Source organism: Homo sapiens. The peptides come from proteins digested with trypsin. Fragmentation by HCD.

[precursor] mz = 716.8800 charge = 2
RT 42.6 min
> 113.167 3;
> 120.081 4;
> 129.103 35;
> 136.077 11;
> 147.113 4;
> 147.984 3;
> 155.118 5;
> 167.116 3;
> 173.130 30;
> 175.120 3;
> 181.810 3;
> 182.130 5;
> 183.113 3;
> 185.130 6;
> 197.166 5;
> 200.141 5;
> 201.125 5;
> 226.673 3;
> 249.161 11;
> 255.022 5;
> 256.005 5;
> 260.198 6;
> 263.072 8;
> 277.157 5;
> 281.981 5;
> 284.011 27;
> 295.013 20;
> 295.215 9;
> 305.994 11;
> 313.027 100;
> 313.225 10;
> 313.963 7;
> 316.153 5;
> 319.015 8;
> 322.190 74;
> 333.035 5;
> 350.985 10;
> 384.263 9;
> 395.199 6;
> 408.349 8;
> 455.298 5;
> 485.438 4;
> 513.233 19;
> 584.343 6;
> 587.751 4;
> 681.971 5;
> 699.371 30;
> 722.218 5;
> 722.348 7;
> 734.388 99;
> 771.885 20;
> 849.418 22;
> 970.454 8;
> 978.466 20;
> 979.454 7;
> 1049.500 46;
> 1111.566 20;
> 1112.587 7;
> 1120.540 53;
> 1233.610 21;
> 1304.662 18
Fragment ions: 120.081: immonium F, 173.130: int. SL-CO, 175.120: y1, 182.130: b2-H2O, 183.113: b2-NH3, 185.130: int. AI, 200.141: b2, 201.125: int. SL, 295.215: b3-H2O, 313.225: b3, 316.153: int. SLD, 322.190: y2, 384.263: b4, 455.298: b5, 584.343: b6, 699.371: b7, 734.388: y6, 849.418: y7, 978.466: y8, 1049.500: y9, 1111.566: b11, 1120.540: y10, 1233.610: y11, 1304.662: y12
Suggested sequence: KAIAAEDPSLDFR
Posterior probability: 0.99
Close rivals: none
Molecular formula: C63H101N17O21
Explained intensity: 55%
Backbone bonds with an ion: 9 of 12
Protein match: KAT8 regulatory NSL complex subunit 1 (KANSL1, Q7Z3B3)
Protein's organism: Homo sapiens
Neutral mass: 1431.745 Da
Stretches of unproven order: P8-D11